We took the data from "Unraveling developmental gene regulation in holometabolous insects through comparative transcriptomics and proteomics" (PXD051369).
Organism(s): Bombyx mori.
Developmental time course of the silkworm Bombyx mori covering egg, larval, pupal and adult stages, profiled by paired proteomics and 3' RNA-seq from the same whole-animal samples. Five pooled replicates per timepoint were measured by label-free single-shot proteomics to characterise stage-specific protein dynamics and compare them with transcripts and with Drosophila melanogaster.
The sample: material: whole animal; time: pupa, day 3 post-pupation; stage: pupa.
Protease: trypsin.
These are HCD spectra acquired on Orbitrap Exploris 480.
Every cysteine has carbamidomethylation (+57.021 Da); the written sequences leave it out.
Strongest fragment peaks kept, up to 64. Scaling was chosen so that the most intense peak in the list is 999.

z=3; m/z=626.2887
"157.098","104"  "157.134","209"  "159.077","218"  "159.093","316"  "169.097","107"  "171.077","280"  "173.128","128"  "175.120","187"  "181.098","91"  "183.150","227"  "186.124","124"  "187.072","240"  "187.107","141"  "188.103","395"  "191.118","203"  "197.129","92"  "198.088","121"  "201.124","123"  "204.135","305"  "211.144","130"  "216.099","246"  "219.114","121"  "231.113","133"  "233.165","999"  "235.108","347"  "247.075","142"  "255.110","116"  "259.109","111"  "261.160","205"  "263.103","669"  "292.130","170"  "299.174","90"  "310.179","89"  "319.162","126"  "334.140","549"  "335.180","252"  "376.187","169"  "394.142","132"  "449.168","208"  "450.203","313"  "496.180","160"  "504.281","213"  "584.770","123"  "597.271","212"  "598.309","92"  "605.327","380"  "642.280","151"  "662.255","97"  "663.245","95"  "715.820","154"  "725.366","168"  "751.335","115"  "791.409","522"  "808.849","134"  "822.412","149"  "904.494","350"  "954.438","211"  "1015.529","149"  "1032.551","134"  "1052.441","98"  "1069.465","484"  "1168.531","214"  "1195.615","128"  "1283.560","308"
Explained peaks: 450.203 = y4, 597.271 = y5 +F, 725.366 = y6 +K, 954.438 = y8 +ND, 1069.465 = y9 +D, 1168.531 = y10 +V, 584.770 = y10++, 1283.560 = y11 +D, 642.280 = y11++, 715.820 = y12++ +F, 751.335 = y13++ +A, 808.849 = y14++ +D, 261.160 = b2 +LF, 376.187 = b3 +D, 1052.441 = y9-NH3, 233.165 = a2, 334.140 = int FDA, 449.168 = int DAFD
Candidate sequences:
1. LFDAFDVDNDKFN[Deamidated]GMK (highly likely)
Modifications: deamidation on N13
Calculated mass: 1875.8349 Da
Precursor error: +5.0 ppm
Intensity explained: 35%
Observed mass: 1875.844 Da
Residues whose order the peaks leave open: L1-F2, N9-D10, N13-K16